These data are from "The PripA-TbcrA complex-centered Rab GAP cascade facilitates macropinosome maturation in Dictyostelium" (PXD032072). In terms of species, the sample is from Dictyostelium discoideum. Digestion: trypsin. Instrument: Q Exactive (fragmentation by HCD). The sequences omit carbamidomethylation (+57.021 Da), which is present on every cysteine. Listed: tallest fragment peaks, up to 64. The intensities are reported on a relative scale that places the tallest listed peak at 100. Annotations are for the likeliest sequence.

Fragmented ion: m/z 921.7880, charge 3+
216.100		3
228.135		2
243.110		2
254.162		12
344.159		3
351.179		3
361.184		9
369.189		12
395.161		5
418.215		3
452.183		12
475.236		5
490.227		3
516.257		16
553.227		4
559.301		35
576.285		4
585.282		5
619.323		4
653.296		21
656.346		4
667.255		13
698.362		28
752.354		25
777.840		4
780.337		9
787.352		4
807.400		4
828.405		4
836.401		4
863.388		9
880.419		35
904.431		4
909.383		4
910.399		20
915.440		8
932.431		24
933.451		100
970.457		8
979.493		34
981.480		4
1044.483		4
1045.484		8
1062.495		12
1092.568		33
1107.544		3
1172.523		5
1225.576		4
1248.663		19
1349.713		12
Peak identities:
| m/z | ion |
|---|---|
| 228.135 | internal-VQ |
| 243.110 | internal-NQ |
| 344.159 | y(3)-NH3 |
| 361.184 | y(3) |
| 490.227 | y(4) |
| 619.323 | b(5) |
| 653.296 | y(5) |
| 752.354 | y(6) |
| 777.840 | b(14)-H2O++ |
| 807.400 | b(7) |
| 863.388 | y(7)-NH3 |
| 880.419 | y(7) |
| 933.451 | b(17)-H2O++ |
| 970.457 | b(8) |
| 979.493 | y(8) |
| 1092.568 | y(9) |
| 1172.523 | b(10) |
| 1248.663 | y(11) |
| 1349.713 | y(12) |
Best candidate: KNQTFSTYSDNQTGVLVQVYEGER
Estimated confidence: 99%
Formula: C119H183N33O43; Monoisotopic mass: 2762.3148 Da; Share of listed intensity explained: 54%; Bonds covered: 13 of 23; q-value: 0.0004; Protein match: Heat shock cognate 70 kDa protein 2 (hspE-1, Q557E0); Organism: Dictyostelium discoideum; Stretches of unproven order: K1-F5, S6-T7, S9-D10, N11-Q12, G14-V15, G22-R24